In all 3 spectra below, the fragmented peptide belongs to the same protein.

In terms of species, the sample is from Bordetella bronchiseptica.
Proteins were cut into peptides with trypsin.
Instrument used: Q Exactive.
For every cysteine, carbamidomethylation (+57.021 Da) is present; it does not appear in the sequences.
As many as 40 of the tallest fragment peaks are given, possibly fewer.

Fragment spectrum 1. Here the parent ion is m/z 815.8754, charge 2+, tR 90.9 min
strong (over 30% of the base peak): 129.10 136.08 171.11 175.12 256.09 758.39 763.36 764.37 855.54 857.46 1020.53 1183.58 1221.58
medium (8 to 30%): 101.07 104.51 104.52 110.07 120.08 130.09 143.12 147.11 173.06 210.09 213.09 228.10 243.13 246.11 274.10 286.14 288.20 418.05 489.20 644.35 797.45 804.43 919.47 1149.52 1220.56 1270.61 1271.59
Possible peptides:
#1 DGTSSYYVNNQQVR | 99%
Matched peaks: 175.12 y1 | 644.35 y5 | 758.39 y6 | 857.46 y7 | 1020.53 y8 | 1183.58 y9 | 1270.61 y10 | 173.06 b2 | 274.10 b3 | 256.09 b3-H2O | 246.11 a3 | 101.07 Imm-Q | 136.08 Imm-Y

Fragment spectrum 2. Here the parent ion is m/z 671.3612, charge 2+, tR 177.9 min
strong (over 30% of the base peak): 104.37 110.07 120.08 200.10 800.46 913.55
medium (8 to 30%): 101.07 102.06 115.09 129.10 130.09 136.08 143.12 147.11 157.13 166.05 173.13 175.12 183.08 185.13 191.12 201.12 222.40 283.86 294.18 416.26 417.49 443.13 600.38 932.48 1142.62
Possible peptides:
#1 AQNDLEAAIAGLR | 99%
Matched peaks: 175.12 y1 | 416.26 y4 | 600.38 y6 | 800.46 y8 | 913.55 y9 | 1142.62 y11 | 200.10 b2 | 183.08 b2-NH3 | 101.07 Imm-Q | 102.06 Imm-E

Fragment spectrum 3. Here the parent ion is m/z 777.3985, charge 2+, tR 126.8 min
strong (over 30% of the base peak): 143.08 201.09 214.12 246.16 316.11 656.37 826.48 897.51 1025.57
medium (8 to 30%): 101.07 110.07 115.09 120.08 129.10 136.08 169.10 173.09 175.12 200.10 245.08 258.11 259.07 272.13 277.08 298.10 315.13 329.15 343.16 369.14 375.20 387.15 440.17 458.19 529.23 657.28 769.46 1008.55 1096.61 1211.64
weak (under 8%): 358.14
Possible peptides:
#1 AAAEDAQAGLPAIEAR | 99%
Matched peaks: 175.12 y1 | 246.16 y2 | 375.20 y3 | 656.37 y6 | 769.46 y7 | 826.48 y8 | 897.51 y9 | 1025.57 y10 | 1096.61 y11 | 1211.64 y12 | 143.08 b2 | 214.12 b3 | 343.16 b4 | 458.19 b5 | 529.23 b6 | 657.28 b7 | 1008.55 y10-NH3 | 440.17 b5-H2O | 115.09 a2 | 169.10 int. PA | 173.09 int. AE-CO | 200.10 int. AQ | 201.09 int. AE | 245.08 int. ED | 272.13 int. AAE | 298.10 int. AED-H2O | 315.13 int. DAQ | 316.11 int. AED | 387.15 int. AAED | 101.07 Imm-Q

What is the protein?
Chromosome partition protein Smc (smc, A0ABR4RM07).

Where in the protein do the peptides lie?
DGTSSYYVNNQQVR (161-174), AQNDLEAAIAGLR (305-317), AAAEDAQAGLPAIEAR (412-427).

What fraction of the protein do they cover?
43 of its 1226 residues (4%).